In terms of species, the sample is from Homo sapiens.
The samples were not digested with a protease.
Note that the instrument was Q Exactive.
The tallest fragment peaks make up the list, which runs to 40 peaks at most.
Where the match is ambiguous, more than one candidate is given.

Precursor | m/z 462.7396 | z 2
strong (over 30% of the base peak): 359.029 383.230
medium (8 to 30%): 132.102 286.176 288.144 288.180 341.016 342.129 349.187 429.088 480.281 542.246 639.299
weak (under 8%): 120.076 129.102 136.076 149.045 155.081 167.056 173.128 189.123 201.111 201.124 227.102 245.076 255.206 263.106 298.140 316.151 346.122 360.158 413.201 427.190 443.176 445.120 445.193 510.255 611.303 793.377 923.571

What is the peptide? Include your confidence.
VTDEPPPGL - almost certain, 99%

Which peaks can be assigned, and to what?
132.102,y1+
173.128,a2+
189.123,y2+
201.124,b2+
286.176,y3+
298.140,b3-H2O+
316.151,b3+
342.129,internal-DEP
346.122,internal-TDE
349.187,internal-PPPG
383.230,y4+
443.176,internal-TDEP
445.193,b4+
480.281,y5+
542.246,b5+
611.303,a6+
639.299,b6+
793.377,b8+